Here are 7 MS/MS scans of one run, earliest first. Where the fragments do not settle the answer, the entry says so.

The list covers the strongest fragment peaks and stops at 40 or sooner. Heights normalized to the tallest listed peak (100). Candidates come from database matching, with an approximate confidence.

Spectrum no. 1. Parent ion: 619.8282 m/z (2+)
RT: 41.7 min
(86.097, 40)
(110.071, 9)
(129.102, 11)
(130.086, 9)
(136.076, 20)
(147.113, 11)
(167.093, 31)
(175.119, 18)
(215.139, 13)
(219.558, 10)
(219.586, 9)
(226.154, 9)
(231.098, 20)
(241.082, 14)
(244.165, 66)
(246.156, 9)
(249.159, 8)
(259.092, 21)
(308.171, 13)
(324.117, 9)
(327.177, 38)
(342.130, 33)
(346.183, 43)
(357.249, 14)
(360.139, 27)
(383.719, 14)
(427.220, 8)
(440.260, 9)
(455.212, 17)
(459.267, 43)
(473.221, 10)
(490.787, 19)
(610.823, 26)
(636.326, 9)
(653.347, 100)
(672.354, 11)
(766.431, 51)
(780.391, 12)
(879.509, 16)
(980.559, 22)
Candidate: EETLIH(cam)IGNR (probable)
Modifications: carbamidomethylation on H6
Chemical formula: C52H87N17O18
Cleavages seen: 7 of 9
From protein: 2-oxoglutarate dehydrogenase, mitochondrial (Ogdh1, A8JNU6)
Residues the ladder does not order: G8-N9
Annotation: 86.10 [Imm-L/I], 110.07 [Imm-H], 175.12 [y1], 215.14 [internal-TL], 231.10 [a2], 241.08 [b2-H2O], 259.09 [b2], 308.17 [internal-IH(cam)], 327.18 [y5^2+], 342.13 [b3-H2O], 346.18 [y3], 360.14 [b3], 383.72 [y6^2+], 440.26 [y7^2+], 455.21 [b4-H2O], 459.27 [y4], 473.22 [b4], 490.79 [y8^2+], 610.82 [p-H2O^2+], 636.33 [y5-NH3], 653.35 [y5], 766.43 [y6], 780.39 [b6], 879.51 [y7], 980.56 [y8]

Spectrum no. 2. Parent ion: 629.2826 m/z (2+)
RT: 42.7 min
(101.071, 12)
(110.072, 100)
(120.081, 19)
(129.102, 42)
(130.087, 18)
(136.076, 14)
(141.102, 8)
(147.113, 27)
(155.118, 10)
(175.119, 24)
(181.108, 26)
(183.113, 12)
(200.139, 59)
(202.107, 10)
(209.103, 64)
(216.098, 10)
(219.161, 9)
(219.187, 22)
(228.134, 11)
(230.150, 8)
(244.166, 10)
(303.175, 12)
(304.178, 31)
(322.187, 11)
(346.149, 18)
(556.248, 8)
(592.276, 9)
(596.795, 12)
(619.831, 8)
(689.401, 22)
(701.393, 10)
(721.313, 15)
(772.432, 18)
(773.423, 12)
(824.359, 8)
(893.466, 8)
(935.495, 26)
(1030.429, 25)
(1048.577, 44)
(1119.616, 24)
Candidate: NISC(cam)QVDMYK (possible)
Annotation: 101.07 [Imm-Q], 129.10 [y1-H2O], 130.09 [y1-NH3], 136.08 [Imm-Y], 147.11 [y1], 200.14 [a2], 228.13 [b2], 556.25 [y4], 1030.43 [y8]

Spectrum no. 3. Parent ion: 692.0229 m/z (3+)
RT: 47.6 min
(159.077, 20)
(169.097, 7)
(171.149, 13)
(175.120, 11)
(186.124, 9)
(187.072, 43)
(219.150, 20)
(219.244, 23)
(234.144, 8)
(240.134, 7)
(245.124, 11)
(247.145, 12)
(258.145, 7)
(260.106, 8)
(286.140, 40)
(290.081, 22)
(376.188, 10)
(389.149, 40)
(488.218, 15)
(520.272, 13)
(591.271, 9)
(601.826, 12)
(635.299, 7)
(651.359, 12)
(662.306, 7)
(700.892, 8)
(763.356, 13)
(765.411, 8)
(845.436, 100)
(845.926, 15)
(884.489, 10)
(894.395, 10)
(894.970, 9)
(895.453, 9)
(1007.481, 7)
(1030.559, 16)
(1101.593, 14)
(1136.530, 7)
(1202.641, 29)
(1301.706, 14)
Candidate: GEVVC(cam)EVVTAK(cam)PLDASQSK (likely)
Annotation: 159.08 [a2], 187.07 [b2], 234.14 [y2], 258.15 [a3], 260.11 [internal-VC(cam)], 286.14 [b3], 290.08 [internal-C(cam)E], 389.15 [internal-VC(cam)E], 488.22 [internal-EVVC(cam)], 520.27 [y5], 601.83 [y11^2+], 635.30 [y6], 651.36 [y12^2+], 700.89 [y13^2+], 765.41 [y14^2+], 845.44 [y8], 894.97 [y16^2+], 1030.56 [y9], 1101.59 [y10], 1202.64 [y11], 1301.71 [y12]

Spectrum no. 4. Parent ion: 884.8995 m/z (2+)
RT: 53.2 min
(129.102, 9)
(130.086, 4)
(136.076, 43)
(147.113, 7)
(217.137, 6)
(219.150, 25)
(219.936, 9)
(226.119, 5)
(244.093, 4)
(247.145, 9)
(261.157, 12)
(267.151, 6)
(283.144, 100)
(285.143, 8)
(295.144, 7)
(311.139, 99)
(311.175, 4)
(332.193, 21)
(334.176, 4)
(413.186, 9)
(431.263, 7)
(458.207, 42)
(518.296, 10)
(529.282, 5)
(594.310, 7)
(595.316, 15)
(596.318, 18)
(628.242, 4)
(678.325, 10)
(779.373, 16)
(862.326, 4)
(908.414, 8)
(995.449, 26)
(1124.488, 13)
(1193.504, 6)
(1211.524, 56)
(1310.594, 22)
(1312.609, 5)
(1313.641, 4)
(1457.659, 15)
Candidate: YFFVSESETC(cam)SVANK isolated at M+1 (confident)
Modifications: carbamidomethylation on C10
Chemical formula: C78H114N18O27S
Cleavages seen: 13 of 14
Residues the ladder does not order: Y1-F2
Annotation: 129.10 [y1-H2O], 130.09 [y1-NH3], 136.08 [Imm-Y], 147.11 [y1], 219.15 [internal-FV-CO], 247.15 [internal-FV], 261.16 [y2], 267.15 [internal-FF-CO], 283.14 [a2], 295.14 [internal-FF], 311.14 [b2], 332.19 [y3], 334.18 [internal-FVS], 431.26 [y4], 458.21 [b3], 518.30 [y5], 678.33 [y6], 779.37 [y7], 908.41 [y8], 995.45 [y9], 1124.49 [y10], 1193.50 [y11-H2O], 1211.52 [y11], 1310.59 [y12], 1457.66 [y13]

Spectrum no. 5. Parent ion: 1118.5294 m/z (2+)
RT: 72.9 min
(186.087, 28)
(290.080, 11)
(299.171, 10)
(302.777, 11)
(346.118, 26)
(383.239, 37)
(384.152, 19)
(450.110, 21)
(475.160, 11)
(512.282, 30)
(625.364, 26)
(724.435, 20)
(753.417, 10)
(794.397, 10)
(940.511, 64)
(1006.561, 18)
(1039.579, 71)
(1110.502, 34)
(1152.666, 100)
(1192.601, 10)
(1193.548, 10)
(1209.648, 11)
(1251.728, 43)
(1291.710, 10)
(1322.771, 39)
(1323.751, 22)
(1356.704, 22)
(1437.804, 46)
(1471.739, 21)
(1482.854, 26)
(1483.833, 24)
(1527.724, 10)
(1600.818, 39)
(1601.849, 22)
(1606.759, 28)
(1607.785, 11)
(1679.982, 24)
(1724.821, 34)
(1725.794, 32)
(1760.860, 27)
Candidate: ANC(cam)EC(cam)YDAVIVSEVLEHVK isolated at M+1 (confident)
Modifications: carbamidomethylation on C3 and carbamidomethylation on C5
Chemical formula: C95H151N25O33S2
Cleavages seen: 13 of 18
From protein: Ubiquinone biosynthesis O-methyltransferase, mitochondrial (Coq3, Q9VIF3)
Residues the ladder does not order: A1-N2, C5-Y6, S12-E13, H17-K19
Annotation: 186.09 [b2], 290.08 [internal-C(cam)E], 346.12 [b3], 383.24 [y3], 450.11 [internal-C(cam)EC(cam)], 475.16 [b4], 512.28 [y4], 625.36 [y5], 724.44 [y6], 940.51 [y8], 1039.58 [y9], 1152.67 [y10], 1251.73 [y11], 1322.77 [y12], 1437.80 [y13]

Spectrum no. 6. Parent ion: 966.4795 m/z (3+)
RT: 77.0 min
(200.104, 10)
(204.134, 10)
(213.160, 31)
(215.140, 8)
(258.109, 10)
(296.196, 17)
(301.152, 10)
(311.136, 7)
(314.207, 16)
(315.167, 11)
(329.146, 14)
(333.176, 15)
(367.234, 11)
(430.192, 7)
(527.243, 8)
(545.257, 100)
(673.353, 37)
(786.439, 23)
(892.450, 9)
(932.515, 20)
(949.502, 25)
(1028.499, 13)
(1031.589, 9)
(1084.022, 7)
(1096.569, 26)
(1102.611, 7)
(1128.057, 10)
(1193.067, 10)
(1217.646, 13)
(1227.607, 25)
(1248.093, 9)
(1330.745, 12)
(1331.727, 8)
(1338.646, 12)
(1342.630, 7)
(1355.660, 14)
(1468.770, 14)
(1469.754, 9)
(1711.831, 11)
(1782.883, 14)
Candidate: VLTAQEAQC(cam)LANELQMFYLKPDEGK isolated at M+1 (confident)
Modifications: carbamidomethylation on C9
Chemical formula: C127H202N32O41S2
Cleavages seen: 16 of 24
Residues the ladder does not order: V1-L2, A4-E6, A7-Q8, C9-L10, N12-E13, P21-D22, G24-K25
Annotation: 200.10 [internal-AQ], 204.13 [y2], 213.16 [b2], 215.14 [internal-LT], 258.11 [internal-QE], 296.20 [b3-H2O], 301.15 [internal-TAQ], 311.14 [internal-AQE-H2O], 314.21 [b3], 315.17 [y3-H2O], 329.15 [internal-AQE], 333.18 [y3], 367.23 [b4-H2O], 430.19 [y4-H2O], 527.24 [y5-H2O], 545.26 [y5], 673.35 [y6], 786.44 [y7], 949.50 [y8], 1028.50 [y17^2+], 1084.02 [y18-NH3^2+], 1096.57 [y9], 1128.06 [y19^2+], 1227.61 [y10], 1248.09 [y21-NH3^2+], 1338.65 [y11-NH3], 1342.63 [y23^2+], 1355.66 [y11], 1468.77 [y12], 1711.83 [y14], 1782.88 [y15]

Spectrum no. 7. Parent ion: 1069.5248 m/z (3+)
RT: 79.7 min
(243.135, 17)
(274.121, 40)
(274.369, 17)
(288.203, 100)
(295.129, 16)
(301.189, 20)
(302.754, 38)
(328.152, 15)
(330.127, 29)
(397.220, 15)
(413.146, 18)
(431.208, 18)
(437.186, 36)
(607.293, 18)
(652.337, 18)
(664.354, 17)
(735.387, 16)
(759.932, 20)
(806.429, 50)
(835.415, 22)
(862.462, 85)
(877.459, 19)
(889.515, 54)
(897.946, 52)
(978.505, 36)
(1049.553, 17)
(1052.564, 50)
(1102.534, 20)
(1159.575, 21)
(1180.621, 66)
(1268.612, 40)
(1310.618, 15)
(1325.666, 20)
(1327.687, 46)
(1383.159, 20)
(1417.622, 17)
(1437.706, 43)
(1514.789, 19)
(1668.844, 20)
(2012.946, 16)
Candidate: unassigned

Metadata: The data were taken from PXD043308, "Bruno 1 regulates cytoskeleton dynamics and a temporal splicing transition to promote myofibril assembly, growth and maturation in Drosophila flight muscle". The origin of the sample is Drosophila melanogaster. Dissected flight muscle (30 flies per sample) processed with iST kit (trypsin); peptides separated on 25 cm C18 nanoLC column, 100 min gradient; Q Exactive HF, data-dependent top-10 acquisition, label-free. Digestion enzyme: trypsin. The measurements used Q Exactive HF as the mass spectrometer and HCD for fragmentation.